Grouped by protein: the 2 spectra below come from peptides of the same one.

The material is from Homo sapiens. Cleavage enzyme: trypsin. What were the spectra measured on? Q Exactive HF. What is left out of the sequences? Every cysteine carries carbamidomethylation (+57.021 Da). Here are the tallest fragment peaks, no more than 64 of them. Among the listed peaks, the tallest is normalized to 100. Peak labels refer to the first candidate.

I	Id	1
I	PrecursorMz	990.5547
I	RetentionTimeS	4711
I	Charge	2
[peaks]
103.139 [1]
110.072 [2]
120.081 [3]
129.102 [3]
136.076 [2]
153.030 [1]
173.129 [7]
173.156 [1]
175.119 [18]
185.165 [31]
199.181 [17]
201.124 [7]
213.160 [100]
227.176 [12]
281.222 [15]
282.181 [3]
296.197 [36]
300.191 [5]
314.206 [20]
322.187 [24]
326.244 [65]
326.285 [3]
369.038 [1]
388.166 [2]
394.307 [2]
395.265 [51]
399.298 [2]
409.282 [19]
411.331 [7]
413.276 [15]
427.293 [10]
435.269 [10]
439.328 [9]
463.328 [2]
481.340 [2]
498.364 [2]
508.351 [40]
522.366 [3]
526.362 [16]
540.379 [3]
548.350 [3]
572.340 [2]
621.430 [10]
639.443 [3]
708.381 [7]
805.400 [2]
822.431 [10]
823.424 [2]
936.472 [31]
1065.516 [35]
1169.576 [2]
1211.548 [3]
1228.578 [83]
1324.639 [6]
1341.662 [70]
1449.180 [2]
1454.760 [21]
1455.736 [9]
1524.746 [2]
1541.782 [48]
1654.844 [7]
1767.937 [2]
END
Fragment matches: imm(F) at 120.081 | imm(Y) at 136.076 | internal-IS-CO at 173.129 | y1 at 175.119 | a2 at 185.165 | internal-LI-CO at 199.181 | internal-IS at 201.124 | b2 at 213.160 | internal-LI at 227.176 | internal-LIS-H2O at 296.197 | internal-LIS at 314.206 | y2 at 322.187 | b3 at 326.244 | internal-NCL at 388.166 | a4 at 411.331 | internal-VLIS at 413.276 | internal-LISI at 427.293 | y3 at 435.269 | b4 at 439.328 | a5 at 498.364 | b5-H2O at 508.351 | b5 at 526.362 | y4 at 548.350 | b6-H2O at 621.430 | b6 at 639.443 | y5 at 708.381 | y6-NH3 at 805.400 | y6 at 822.431 | y7 at 936.472 | y8 at 1065.516 | y9-NH3 at 1211.548 | y9 at 1228.578 | y10-NH3 at 1324.639 | y10 at 1341.662 | y11 at 1454.760 | y12-NH3 at 1524.746 | y12 at 1541.782 | y13 at 1654.844 | y14 at 1767.937
Leading candidate: LVLISIIYENNCLIFR, probability 0.99

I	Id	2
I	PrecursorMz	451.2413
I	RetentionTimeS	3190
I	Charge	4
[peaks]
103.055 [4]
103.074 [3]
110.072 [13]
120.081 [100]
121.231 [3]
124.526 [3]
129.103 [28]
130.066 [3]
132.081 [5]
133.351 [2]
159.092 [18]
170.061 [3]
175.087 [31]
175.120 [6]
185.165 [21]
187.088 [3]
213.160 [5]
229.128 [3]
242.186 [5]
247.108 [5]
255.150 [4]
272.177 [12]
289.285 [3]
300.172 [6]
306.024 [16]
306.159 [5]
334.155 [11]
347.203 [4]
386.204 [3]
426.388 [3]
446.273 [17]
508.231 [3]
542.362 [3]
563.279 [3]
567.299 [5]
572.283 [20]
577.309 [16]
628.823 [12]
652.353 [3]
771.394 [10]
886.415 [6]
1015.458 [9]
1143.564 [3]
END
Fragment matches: imm(H) at 110.072 | imm(F) at 120.081 | imm(W) at 159.092 | y1 at 175.120 | internal-LV-CO at 185.165 | internal-LV at 213.160 | y2-NH3 at 229.128 | internal-IK at 242.186 | internal-WL-CO at 272.177 | internal-WL at 300.172 | a2 at 306.159 | b2 at 334.155 | y3 at 347.203 | y7^2+ at 386.204 | y4 at 446.273 | y9^2+ at 508.231 | y10-H2O^2+ at 563.279 | y10^2+ at 572.283 | y5 at 577.309 | y11^2+ at 628.823 | y7 at 771.394 | y8 at 886.415 | y9 at 1015.458 | y10 at 1143.564
Leading candidate: FWLVIKEDGHMVTAR, probability 0.99

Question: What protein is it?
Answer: Mitochondrial amidoxime reducing component 2 (MTARC2, Q969Z3).

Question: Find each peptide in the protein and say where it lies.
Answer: FWLVIKEDGHMVTAR (92-106), LVLISIIYENNCLIFR (111-126).

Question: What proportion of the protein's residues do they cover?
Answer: 9% of the sequence (31 out of 335 residues).